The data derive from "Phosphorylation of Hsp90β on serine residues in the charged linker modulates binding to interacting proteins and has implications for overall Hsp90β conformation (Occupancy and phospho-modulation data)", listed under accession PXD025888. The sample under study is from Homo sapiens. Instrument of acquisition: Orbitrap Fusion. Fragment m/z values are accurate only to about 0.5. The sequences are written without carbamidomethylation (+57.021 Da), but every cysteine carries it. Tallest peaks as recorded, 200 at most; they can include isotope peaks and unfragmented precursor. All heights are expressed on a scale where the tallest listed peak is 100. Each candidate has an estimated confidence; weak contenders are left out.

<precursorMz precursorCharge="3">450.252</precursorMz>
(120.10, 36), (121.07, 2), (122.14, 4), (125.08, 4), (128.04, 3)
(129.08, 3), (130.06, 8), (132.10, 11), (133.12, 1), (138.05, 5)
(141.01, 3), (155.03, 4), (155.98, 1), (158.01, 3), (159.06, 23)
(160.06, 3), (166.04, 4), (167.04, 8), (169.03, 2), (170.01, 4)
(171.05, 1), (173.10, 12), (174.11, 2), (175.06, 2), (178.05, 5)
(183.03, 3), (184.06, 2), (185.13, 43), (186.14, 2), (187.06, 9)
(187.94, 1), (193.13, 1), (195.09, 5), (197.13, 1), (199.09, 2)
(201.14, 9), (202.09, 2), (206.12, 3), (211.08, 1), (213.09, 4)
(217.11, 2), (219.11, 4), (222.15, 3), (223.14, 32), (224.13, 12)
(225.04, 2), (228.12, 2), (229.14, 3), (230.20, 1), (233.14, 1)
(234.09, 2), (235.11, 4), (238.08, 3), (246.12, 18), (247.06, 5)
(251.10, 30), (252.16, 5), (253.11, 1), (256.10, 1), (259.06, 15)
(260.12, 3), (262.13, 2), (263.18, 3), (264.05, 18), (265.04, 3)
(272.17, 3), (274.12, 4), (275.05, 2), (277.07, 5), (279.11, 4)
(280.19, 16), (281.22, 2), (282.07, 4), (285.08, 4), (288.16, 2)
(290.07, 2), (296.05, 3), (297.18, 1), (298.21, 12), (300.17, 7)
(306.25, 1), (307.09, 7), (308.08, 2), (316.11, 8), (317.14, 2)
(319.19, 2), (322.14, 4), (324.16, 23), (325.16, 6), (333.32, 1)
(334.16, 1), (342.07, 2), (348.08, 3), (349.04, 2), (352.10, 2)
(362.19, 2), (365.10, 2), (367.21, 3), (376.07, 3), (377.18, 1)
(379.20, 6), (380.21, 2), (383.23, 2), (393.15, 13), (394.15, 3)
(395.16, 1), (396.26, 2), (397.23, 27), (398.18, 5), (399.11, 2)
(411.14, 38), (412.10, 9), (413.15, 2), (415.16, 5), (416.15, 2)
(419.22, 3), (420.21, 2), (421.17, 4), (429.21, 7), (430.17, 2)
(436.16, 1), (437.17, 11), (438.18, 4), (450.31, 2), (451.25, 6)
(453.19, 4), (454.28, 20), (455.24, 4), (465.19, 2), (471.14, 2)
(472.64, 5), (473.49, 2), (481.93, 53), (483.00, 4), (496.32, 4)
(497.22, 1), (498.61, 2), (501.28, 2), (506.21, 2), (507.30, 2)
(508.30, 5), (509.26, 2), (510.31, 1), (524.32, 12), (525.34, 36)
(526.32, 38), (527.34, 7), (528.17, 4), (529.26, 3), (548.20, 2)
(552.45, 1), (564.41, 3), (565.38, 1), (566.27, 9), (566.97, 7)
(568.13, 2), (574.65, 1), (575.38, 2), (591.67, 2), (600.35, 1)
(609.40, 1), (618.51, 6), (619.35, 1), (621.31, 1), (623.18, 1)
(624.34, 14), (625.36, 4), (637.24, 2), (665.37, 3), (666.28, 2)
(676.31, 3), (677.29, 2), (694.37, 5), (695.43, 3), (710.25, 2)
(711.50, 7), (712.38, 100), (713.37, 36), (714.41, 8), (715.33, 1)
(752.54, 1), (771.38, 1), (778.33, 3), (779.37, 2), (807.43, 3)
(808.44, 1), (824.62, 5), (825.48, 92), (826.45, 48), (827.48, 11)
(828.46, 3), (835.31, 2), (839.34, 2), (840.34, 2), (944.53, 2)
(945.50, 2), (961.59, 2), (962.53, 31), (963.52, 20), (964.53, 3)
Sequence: LSWHLWEVLR[Label:13C(6)15N(4)]
Match confidence: very high, 99%
Chemical formula: C59[13C]6H95N13[15N]4O14; Calculated mass: 1347.7327 Da; Explained intensity: 42%; Taxon: Homo sapiens; Residues the ladder does not order: L1-S2
Identified fragments: 159.06 (W immonium), 173.10 (a2), 185.13 (y1), 201.14 (b2), 280.19 (y2-H2O), 298.21 (y2), 397.23 (y3), 398.18 (y3 isotope), 481.93 (y7++), 524.32 (b4), 526.32 (y4), 527.34 (y4 isotope), 566.27 (y8-NH3++ or y8-H2O++), 637.24 (b5), 712.38 (y5), 713.37 (y5 isotope), 825.48 (y6), 826.45 (y6 isotope), 962.53 (y7), 963.52 (y7 isotope)